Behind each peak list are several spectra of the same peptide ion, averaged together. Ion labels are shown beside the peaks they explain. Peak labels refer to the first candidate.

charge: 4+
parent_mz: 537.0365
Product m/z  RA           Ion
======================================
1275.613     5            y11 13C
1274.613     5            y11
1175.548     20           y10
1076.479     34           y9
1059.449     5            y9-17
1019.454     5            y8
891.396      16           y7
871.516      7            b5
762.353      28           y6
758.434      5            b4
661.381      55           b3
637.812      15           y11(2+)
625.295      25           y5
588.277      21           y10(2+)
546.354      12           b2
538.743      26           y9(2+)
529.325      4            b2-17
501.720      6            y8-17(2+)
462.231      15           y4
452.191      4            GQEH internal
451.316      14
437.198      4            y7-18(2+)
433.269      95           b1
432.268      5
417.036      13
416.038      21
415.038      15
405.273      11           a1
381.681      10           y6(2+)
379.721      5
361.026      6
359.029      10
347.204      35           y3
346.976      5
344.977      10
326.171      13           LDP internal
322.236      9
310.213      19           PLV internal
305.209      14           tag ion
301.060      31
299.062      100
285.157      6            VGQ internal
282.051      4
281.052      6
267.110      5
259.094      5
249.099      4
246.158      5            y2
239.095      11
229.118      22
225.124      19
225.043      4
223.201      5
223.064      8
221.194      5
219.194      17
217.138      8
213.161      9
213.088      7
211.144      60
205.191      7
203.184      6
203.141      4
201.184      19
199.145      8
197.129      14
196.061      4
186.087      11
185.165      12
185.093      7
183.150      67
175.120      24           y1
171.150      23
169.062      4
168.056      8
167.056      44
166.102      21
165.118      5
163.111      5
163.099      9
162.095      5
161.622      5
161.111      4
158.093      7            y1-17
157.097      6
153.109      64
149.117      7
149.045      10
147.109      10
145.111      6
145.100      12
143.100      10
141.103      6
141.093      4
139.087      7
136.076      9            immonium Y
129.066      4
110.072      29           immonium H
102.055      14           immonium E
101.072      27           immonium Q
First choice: (+304.21)-QLDPLVVGQEHYDTAR
Certainty: 99%
Theoretical neutral mass: 2144.1169 Da
Order not shown by the fragments: none

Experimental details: The sample was sourced from Escherichia coli. Fragmentation | HCD.